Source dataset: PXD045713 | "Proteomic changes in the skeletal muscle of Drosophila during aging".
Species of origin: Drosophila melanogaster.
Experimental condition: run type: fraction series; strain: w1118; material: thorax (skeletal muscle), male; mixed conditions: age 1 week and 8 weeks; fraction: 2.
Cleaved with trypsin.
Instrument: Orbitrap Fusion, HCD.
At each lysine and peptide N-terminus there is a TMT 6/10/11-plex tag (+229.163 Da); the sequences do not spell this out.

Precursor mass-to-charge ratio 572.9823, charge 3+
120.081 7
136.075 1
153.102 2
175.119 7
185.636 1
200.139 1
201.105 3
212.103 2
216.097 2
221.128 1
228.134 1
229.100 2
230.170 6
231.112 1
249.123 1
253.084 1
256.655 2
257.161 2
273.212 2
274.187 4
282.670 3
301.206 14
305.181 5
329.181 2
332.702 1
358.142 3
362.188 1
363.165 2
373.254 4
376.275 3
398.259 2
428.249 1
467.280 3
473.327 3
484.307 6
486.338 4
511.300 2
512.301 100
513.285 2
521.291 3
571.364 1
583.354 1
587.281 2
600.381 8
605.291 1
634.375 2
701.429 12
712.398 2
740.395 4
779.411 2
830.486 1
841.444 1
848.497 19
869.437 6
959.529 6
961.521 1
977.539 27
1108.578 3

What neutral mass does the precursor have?
1715.925 Da, found by subtracting 1.00728 from the m/z and multiplying the difference by 3.

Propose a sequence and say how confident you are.
APNPMEFTNLVVR
Probability: 99%

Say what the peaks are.
512.301 b3, 977.539 y8, 848.497 y7, 301.206 b1, 701.429 y6, 600.381 y5, 175.119 y1, 120.081 F immonium, 484.307 a3, 959.529 y8-H2O, 869.437 b6, 230.170 cleaved tag, 486.338 y4, 373.254 y3, 740.395 b5, 274.187 y2, 201.105 int PM-CO, 1108.578 y9, 358.142 int PME, 398.259 b2, 329.181 int TNL, 712.398 a5, 216.097 int TN, 273.212 a1, 229.100 int PM, 363.165 int FTN, 212.103 int PN, 257.161 y2-NH3, 249.123 int FT, 841.444 a6, 583.354 y5-NH3, 830.486 y7-H2O, 228.134 int NL, 200.139 int NL-CO, 231.112 int FT-H2O, 221.128 int FT-CO, 428.249 int TNLV

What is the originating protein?
Intermembrane lipid transfer protein Vps13D (Vps13D, Q9VU08), residues 3223 to 3235.